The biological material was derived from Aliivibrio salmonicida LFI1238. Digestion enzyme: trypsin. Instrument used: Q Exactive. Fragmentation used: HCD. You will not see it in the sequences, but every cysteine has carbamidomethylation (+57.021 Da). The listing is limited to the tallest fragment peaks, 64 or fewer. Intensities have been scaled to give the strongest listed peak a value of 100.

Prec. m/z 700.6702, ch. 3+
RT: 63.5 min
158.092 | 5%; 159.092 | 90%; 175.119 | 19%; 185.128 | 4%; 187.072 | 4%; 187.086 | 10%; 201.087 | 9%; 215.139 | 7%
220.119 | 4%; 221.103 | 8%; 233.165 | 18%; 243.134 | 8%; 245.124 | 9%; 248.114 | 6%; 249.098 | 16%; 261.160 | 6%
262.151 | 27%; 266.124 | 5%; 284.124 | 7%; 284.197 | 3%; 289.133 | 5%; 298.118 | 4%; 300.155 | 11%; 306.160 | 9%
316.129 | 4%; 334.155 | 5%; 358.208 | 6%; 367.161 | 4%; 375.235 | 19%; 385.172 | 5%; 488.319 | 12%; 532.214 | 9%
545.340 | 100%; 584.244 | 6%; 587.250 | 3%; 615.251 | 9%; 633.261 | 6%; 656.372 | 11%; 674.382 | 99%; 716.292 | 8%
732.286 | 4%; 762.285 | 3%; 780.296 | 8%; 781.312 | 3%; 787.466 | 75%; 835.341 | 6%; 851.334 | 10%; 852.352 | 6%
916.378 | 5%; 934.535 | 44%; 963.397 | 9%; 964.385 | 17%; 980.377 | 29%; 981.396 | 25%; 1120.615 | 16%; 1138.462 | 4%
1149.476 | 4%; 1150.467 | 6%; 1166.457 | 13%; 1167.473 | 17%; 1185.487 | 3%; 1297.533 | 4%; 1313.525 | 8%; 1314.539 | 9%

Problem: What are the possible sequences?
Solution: [Gln->pyro-Glu]-QHPGETM[Oxidation]AEWFIEGLLSR
Est. probability: 99%

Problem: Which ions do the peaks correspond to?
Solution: y1-NH3 (158.09) | immonium W (159.09) | y1 (175.12) | int(GE) (187.07) | int(AE) (201.09) | int(IE-CO) (215.14) | a2 (221.10) | int(FI-CO) (233.17) | int(IE) (243.13) | y2-NH3 (245.12) | b2 (249.10) | int(FI) (261.16) | y2 (262.15) | int(PGE) (284.12) | int(GLL) (284.20) | int(EW-H2O) (298.12) | int(IEG) (300.16) | int(WF-CO) (306.16) | int(EW) (316.13) | int(WF) (334.16) | y3-NH3 (358.21) | y3 (375.24) | int(PGET) (385.17) | y4 (488.32) | b5 (532.21) | y5 (545.34) | b6-H2O (615.25) | b6 (633.26) | y6-H2O (656.37) | y6 (674.38) | b7-H2O (762.29) | b7 (780.30) | y7 (787.47) | b8 (851.33) | b9-CH4SO (916.38) | y8 (934.54) | b9 (980.38) | y9 (1120.62) | a10 (1138.46) | b10 (1166.46) | b11 (1313.53) | b11 13C (1314.54)

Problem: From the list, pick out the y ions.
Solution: y1, y2, y3, y4, y5, y6, y7, y8 and y9.